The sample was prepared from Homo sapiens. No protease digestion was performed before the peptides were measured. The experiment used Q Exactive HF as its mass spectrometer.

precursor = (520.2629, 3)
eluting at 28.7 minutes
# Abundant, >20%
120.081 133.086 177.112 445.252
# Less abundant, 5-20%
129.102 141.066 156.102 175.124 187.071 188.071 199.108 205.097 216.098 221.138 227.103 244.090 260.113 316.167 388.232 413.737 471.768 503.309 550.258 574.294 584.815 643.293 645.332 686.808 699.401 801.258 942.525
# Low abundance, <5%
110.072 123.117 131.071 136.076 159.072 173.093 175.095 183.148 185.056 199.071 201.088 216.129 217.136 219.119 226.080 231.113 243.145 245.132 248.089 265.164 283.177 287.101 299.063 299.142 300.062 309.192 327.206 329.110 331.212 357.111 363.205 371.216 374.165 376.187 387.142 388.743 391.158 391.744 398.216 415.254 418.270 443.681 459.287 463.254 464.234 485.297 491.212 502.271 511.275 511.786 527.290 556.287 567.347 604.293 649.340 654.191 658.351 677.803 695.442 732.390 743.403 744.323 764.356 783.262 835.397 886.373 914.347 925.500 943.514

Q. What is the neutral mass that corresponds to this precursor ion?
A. It comes to 1557.767 Da, via (m/z − 1.00728) × 3.

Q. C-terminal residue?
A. Aspartate, written D.

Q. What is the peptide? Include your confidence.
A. NEFPEPIKLDKND (confident)

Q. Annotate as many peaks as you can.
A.
* 120.081 = Imm-F
* 216.098 = a2
* 226.080 = b2-H2O
* 244.090 = b2
* 248.089 = y2
* 376.187 = y3
* 391.158 = b3
* 463.254 = y8-NH3 2+
* 471.768 = y8 2+
* 491.212 = y4
* 527.290 = y9-H2O 2+
* 584.815 = y10 2+
* 604.293 = y5
* 649.340 = y11-H2O 2+
* 658.351 = y11 2+
* 732.390 = y6
* 925.500 = y8-NH3
* 942.525 = y8

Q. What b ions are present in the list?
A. b2 and b3.

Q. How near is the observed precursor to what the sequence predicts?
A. That is an error of -0.4 ppm, since the calculated m/z is 520.2631.